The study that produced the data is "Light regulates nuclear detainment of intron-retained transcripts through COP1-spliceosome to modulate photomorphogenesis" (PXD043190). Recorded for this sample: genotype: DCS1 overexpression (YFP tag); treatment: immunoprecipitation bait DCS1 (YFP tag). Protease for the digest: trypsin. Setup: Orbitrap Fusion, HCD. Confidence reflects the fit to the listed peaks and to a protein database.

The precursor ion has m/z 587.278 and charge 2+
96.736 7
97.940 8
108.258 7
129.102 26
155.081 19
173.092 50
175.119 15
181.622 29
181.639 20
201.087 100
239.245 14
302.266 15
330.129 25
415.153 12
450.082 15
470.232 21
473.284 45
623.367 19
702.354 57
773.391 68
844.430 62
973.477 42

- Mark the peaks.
  175.12 y1 +R
473.28 y5
702.35 y7 +ND
773.39 y8 +A
844.43 y9 +A
973.48 y10 +E
201.09 b2 +AE
330.13 b3 +E
173.09 a2

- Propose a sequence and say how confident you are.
  AEEAANDGGALR
Reliability: 99%

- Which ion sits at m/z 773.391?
  What appears at m/z 773.391 is y8, namely the last 8 residues (ANDGGALR), charge 1+.

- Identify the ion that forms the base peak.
  m/z 201.087 is assigned as b2, that is, the first 2 residues (AE), charge 1+.